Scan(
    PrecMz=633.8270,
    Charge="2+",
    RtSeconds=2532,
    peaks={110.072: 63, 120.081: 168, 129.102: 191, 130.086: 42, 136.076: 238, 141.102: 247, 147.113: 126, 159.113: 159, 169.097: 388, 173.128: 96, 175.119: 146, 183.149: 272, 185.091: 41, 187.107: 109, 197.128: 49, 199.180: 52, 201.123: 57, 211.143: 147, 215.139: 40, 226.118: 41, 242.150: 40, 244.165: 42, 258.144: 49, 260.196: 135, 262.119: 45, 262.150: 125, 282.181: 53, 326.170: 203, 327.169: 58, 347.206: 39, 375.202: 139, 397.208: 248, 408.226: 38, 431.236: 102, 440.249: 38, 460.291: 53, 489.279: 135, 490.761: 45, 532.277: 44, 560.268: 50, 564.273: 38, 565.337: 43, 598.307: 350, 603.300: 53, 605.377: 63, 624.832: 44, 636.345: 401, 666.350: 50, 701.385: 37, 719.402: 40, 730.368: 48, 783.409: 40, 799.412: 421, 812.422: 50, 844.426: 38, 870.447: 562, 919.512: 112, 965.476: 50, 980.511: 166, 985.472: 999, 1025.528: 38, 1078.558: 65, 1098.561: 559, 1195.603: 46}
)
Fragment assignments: 175.12 is y1 +R | 262.15 is y2 +S | 489.28 is y4 +QV | 636.35 is y5 +F | 799.41 is y6 +Y | 870.45 is y7 +A | 985.47 is y8 +D | 1098.56 is y9 +L | 1195.60 is y10 +P | 598.31 is y10++ | 169.10 is b2 +AP | 282.18 is b3 +L | 397.21 is b4 +D | 141.10 is a2 | 159.11 is internal VS-CO | 183.15 is internal PL-CO | 187.11 is internal VS | 211.14 is internal PL | 326.17 is internal PLD | 375.20 is internal FQV | 560.27 is internal PLDAY | 120.08 is immonium F | 136.08 is immonium Y
Candidate sequences:
#1 APLDAYFQVSR [very strong]
Modified residues: none | Formula: C58H87N15O17 | Matched intensity: 71% | Cleavages seen: 9 of 10 | Taxon: Homo sapiens | Precursor neutral mass: 1265.639 Da | Residues whose order the peaks leave open: Q8-V9

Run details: Taxon: Homo sapiens. Proteolytic enzyme: trypsin. Fragmentation method: HCD.